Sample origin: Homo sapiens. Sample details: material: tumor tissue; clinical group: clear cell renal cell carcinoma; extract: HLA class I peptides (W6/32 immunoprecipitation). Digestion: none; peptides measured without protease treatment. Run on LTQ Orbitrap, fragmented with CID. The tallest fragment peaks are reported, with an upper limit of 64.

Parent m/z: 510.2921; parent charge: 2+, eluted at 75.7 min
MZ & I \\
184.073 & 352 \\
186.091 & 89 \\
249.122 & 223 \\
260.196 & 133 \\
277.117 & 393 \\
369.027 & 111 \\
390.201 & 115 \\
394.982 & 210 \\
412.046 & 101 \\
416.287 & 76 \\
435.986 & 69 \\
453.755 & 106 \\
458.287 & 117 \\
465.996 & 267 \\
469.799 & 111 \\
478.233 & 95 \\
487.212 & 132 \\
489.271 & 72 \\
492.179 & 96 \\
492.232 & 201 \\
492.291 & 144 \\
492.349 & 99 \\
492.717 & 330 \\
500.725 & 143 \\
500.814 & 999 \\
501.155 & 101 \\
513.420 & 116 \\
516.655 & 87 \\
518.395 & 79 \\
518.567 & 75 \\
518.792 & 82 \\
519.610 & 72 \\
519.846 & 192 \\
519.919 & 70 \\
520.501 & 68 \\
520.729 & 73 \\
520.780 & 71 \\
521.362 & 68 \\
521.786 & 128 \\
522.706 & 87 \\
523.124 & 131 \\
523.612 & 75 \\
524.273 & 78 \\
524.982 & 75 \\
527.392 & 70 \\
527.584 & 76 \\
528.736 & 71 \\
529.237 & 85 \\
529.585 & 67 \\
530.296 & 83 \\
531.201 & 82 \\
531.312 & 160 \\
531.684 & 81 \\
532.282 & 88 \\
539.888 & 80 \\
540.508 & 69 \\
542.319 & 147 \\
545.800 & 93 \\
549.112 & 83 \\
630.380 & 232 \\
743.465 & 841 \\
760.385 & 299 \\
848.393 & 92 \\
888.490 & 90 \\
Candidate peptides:
#1 FELVDGVKL (0.99)
Elemental formula: C48H78N10O14 | Theoretical neutral mass: 1018.5699 Da | Precursor mass error: -0.2 ppm | From protein: Neuropilin-1 (NRP1, O14786) | Location: 901-909 | Taxon: Homo sapiens | Order not shown by the fragments: F1-E2, G6-V7, K8-L9
Labelled peaks:
249.122,a2
260.196,y2
277.117,b2
390.201,b3
416.287,y4
489.271,b4
531.312,y5
630.380,y6
743.465,y7
760.385,b7